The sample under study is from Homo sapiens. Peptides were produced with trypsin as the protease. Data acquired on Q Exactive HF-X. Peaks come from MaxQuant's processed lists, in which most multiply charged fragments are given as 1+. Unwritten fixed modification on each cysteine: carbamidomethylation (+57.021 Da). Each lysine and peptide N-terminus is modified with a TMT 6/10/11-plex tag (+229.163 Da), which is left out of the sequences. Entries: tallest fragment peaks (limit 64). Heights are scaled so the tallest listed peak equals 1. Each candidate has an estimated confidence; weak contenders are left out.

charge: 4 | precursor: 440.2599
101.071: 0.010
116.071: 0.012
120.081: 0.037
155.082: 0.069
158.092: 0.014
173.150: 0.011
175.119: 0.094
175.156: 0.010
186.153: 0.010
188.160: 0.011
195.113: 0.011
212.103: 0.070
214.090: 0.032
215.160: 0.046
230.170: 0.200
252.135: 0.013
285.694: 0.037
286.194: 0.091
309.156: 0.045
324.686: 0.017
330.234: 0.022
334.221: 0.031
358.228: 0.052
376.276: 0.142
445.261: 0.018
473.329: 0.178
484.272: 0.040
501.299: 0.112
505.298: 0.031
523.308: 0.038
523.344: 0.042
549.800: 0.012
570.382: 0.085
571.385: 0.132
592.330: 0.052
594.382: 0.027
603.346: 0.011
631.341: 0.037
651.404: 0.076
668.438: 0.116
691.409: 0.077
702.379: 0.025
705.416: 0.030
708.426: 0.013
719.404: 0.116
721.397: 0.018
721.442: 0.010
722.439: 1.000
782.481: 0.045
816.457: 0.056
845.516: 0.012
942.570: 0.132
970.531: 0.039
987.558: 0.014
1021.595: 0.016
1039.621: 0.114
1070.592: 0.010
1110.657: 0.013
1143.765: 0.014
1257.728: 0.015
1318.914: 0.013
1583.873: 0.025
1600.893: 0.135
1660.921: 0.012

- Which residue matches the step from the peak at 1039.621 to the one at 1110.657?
  The gap comes to 71.036. The residue that fits is alanine (A), residue mass 71.037.

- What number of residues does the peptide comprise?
  It contains 11 residues.

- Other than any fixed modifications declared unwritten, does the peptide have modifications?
  No modification to report.

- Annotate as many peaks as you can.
    175.12 y1 +R
  845.52 y5
  942.57 y6 +P
  1039.62 y7 +P
  1110.66 y8 +A
  1257.73 y9 +F
  501.30 b2 +RD
  324.69 b3++ +F
  719.40 b4 +A
  816.46 b5 +P
  970.53 b7 +PG
  549.80 b8++ +Q
  158.09 y1-NH3
  484.27 b2-NH3
  631.34 b3-NH3
  702.38 b4-NH3
  691.41 a4
  252.14 int(PPG)
  101.07 immonium Q
  120.08 immonium F
  230.17 whole tag

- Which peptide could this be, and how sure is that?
  - RDFAPPGQQKR, firm

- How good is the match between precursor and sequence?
  By calculation the m/z is 440.2598, which means an error of +0.1 ppm.